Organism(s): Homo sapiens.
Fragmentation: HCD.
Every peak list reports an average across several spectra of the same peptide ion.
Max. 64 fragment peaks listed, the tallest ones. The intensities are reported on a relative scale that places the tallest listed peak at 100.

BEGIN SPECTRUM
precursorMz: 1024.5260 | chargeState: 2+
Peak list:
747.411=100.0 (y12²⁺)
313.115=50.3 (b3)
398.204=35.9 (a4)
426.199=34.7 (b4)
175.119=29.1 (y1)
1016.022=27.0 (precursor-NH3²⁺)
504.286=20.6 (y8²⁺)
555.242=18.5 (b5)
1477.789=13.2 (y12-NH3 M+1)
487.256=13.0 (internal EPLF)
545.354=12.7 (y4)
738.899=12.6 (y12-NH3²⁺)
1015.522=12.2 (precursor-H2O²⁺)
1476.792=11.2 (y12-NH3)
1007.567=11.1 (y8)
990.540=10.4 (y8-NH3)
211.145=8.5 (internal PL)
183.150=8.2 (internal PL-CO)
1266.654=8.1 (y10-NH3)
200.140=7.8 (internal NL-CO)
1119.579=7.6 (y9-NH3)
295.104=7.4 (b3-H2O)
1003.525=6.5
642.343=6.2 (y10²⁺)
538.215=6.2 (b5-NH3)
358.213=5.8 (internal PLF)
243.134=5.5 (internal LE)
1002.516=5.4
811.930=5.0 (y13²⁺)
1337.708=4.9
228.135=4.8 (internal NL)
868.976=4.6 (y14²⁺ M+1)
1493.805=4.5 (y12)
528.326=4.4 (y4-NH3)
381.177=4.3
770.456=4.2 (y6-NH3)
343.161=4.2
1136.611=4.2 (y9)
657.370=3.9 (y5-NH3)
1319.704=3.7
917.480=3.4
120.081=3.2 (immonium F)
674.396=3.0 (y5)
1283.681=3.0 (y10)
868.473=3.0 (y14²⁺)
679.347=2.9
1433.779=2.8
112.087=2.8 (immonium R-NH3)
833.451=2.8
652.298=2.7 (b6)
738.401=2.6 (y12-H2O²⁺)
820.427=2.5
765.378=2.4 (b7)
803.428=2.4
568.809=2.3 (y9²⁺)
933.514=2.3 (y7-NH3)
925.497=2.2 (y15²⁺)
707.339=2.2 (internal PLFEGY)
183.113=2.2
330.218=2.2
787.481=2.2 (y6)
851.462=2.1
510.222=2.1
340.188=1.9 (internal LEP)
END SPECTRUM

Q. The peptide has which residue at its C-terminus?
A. Arginine (R)

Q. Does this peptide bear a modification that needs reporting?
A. The answer is yes: cyclisation to pyroglutamate on Q1.

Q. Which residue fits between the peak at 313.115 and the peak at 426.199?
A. The peaks are 113.084 apart, matching leucine or isoleucine (L/I) with residue mass 113.084.

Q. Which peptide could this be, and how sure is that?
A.
1. Q[Gln->pyro-Glu]SNLEPLFEGYIETLRR	0.99

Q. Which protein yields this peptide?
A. Keratin, type II cuticular Hb6 (KRT86, O43790), residues 148 to 164 (other genes whose proteins hold it: 1).